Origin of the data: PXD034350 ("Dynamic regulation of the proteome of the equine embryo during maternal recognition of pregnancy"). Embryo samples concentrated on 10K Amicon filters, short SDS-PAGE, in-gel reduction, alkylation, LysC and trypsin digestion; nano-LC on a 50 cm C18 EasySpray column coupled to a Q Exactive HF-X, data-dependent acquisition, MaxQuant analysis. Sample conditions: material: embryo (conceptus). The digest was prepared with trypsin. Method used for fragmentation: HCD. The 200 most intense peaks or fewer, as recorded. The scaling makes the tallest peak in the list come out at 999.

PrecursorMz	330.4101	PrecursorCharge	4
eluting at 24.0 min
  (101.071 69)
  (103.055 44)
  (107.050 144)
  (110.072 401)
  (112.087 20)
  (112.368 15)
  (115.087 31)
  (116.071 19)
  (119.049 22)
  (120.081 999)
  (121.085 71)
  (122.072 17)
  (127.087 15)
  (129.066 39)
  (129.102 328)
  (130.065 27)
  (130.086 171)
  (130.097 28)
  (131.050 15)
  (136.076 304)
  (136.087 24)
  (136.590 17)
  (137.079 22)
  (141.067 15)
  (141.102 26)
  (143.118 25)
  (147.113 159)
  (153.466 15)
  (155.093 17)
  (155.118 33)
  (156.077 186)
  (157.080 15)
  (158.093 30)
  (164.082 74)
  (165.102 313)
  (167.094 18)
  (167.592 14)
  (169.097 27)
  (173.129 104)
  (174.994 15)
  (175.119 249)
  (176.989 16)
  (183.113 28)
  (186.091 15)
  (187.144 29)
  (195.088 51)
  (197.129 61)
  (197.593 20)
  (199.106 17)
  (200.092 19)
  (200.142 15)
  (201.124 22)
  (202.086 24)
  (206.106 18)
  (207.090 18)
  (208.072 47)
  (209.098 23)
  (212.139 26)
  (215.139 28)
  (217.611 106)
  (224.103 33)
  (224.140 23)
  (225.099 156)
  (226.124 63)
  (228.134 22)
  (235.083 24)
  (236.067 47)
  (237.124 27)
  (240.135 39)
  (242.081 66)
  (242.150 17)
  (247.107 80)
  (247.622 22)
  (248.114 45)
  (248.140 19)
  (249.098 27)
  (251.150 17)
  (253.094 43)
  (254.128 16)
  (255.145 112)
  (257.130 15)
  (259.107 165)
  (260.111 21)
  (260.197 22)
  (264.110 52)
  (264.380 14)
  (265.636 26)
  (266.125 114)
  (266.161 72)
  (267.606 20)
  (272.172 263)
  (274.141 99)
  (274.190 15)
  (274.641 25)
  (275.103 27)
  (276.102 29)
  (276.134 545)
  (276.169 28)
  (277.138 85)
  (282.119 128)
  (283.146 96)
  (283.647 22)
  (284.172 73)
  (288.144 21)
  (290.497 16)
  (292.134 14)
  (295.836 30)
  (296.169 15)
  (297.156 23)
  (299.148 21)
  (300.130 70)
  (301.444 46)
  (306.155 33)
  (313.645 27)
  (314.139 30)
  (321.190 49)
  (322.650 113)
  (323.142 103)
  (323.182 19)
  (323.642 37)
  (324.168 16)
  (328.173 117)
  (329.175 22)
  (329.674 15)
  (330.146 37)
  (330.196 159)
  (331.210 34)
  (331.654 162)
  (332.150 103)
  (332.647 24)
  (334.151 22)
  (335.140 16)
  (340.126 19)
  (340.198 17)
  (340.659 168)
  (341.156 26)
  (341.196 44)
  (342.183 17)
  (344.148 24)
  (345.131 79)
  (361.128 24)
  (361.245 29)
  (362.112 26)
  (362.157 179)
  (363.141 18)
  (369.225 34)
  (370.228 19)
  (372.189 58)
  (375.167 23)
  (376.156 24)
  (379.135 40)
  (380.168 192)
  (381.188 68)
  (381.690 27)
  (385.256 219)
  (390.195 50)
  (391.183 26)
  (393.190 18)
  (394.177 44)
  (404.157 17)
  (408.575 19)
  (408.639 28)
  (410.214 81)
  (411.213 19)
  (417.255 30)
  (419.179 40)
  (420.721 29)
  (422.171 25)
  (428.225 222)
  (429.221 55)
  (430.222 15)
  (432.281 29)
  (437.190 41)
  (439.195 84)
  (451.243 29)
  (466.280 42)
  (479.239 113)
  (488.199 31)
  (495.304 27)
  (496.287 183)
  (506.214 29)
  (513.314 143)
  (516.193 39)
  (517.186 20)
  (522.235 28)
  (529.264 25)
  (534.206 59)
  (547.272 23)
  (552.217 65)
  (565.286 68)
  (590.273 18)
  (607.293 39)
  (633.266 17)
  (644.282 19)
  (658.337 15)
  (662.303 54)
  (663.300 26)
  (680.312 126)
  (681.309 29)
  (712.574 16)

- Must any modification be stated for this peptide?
  Yes, specifically deamidation on N6.

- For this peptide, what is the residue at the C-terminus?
  Lysine, written K.

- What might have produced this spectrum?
  FQYTVN[Deamidated]HSGHK
Certainty: confident, 99%
Also possible: none

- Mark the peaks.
  * 147.113 = y1+
* 284.172 = y2+
* 341.196 = y3+
* 428.225 = y4+
* 565.286 = y5+
* 283.146 = y5++
* 680.312 = y6+
* 340.659 = y6++
* 390.195 = y7++
* 391.183 = y10+++
* 276.134 = b2+
* 439.195 = b3+
* 129.102 = y1-H2O+
* 130.086 = y1-NH3+
* 266.161 = y2-H2O+
* 323.182 = y3-H2O+
* 324.168 = y3-NH3+
* 410.214 = y4-H2O+
* 206.106 = y4-NH3++
* 547.272 = y5-H2O+
* 274.141 = y5-H2O++
* 662.303 = y6-H2O+
* 332.150 = y6-NH3++
* 381.188 = y7-H2O++
* 259.107 = b2-NH3+
* 422.171 = b3-NH3+
* 522.235 = b4-H2O+
* 248.140 = a2+
* 167.094 = internal GH-CO
* 173.129 = internal TV-CO
* 183.113 = internal TV-H2O
* 195.088 = internal GH
* 201.124 = internal TV
* 207.090 = internal HS-H2O
* 225.099 = internal HS
* 253.094 = internal N[Deamidated]H
* 264.110 = internal HSG-H2O
* 282.119 = internal HSG
* 340.126 = internal N[Deamidated]HS
* 419.179 = internal HSGH
* 101.071 = imm Q
* 110.072 = imm H
* 120.081 = imm F
* 136.076 = imm Y
* 121.085 = imm F isotope
* 137.079 = imm Y isotope
* 260.111 = b2-NH3+ isotope
* 274.641 = y5-H2O++ isotope
* 277.138 = b2+ isotope
* 283.647 = y5++ isotope
* 381.690 = y7-H2O++ isotope
* 411.213 = y4-H2O+ isotope
* 663.300 = y6-H2O+ isotope

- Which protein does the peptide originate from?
  Uterocalin (Q28388), residues 96 to 106 (not unique: other genes encoding it, 4).